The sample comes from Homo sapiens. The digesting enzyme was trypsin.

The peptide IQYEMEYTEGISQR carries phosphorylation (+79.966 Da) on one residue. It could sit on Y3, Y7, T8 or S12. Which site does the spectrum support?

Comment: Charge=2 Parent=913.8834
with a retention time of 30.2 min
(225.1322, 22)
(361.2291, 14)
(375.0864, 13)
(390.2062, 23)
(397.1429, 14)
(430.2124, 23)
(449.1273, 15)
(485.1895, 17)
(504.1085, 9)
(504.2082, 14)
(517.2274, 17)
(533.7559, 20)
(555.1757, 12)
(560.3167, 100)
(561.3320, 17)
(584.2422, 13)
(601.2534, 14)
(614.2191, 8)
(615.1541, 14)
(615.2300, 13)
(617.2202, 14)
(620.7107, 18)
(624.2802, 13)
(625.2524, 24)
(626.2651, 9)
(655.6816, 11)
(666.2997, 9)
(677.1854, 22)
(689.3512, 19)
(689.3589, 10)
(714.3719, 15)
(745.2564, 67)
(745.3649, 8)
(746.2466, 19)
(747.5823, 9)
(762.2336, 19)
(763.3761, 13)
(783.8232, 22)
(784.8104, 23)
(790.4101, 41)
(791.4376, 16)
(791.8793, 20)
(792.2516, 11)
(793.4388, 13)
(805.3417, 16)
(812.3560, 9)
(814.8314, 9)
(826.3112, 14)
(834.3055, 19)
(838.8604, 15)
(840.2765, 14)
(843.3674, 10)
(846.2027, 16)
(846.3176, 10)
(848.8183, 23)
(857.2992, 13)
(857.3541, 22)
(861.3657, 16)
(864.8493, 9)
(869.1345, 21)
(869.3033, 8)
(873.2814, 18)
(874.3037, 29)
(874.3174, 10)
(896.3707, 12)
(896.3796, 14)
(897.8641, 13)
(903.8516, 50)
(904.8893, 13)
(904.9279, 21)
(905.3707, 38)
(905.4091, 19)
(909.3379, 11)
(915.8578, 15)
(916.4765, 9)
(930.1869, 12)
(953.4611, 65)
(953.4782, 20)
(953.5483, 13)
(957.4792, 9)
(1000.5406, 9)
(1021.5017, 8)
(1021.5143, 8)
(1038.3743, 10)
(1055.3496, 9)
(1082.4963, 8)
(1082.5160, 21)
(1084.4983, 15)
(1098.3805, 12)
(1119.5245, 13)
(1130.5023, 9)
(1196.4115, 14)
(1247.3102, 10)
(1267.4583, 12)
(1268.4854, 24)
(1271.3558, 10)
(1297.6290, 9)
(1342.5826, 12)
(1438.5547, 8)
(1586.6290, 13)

Agreement with b5+ at 745.2564, b6+ at 874.3037 and y8+ at 953.4611 is found for Y3 but not for Y7. With the modification on Y3 there is a fit to b5+ at 745.2564, y7+ at 790.4101 and y8+ at 953.4611; with it on T8 there is not. The modification must be on Y3, not on S12, to fit y5+ at 560.3167, b5+ at 745.2564 and y8+ at 953.4611. The site turns out to be Y3: IQY[+79.9663]EMEYTEGISQR.

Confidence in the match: firm, 99%
Fragment annotation: 390.2062 y3+, 560.3167 y5+, 614.2191 b4+, 689.3589 y6+, 745.2564 b5+, 784.8104 y12-NH3++, 790.4101 y7+, 848.8183 y13-NH3++, 857.3541 y13++, 874.3037 b6+, 904.8893 parent-H2O++, 905.3707 parent-NH3++, 953.4611 y8+, 1082.5160 y9+, 1267.4583 b9+, 1342.5826 y11+